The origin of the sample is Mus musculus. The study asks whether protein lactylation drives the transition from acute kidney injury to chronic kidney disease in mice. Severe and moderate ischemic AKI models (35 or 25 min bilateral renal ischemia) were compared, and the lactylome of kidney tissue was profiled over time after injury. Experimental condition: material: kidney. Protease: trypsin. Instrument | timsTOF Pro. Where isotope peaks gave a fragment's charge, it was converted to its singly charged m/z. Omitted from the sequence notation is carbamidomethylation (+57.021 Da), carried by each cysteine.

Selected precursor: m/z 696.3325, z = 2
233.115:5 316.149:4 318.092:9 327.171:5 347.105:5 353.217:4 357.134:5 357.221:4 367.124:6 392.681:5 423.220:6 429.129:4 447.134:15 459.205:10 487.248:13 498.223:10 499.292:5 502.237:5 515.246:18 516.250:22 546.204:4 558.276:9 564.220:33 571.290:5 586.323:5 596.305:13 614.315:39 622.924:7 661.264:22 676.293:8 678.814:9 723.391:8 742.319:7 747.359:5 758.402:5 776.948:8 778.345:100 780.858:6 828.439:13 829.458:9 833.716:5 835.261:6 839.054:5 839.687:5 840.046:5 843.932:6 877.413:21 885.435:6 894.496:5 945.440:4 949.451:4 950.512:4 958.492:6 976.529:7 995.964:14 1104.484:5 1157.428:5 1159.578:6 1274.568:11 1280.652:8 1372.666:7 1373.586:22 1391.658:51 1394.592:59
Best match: DTANLVK(hib)EDSDV
Reliability: uncertain
Neutral mass: 1390.650 Da
Peak annotations:
y2: 233.115
int. DSD: 318.092
int. EDSD: 447.134
int. K(hib)ED: 459.205
y8-NH3^2+: 487.248
b5-NH3: 498.223
b5: 515.246
y5-H2O: 546.204
int. VK(hib)ED: 558.276
y5: 564.220
a6: 586.323
b6-H2O: 596.305
b6: 614.315
y6: 778.345
b7: 828.439
y7: 877.413
b11: 1274.568
precursor: 1391.658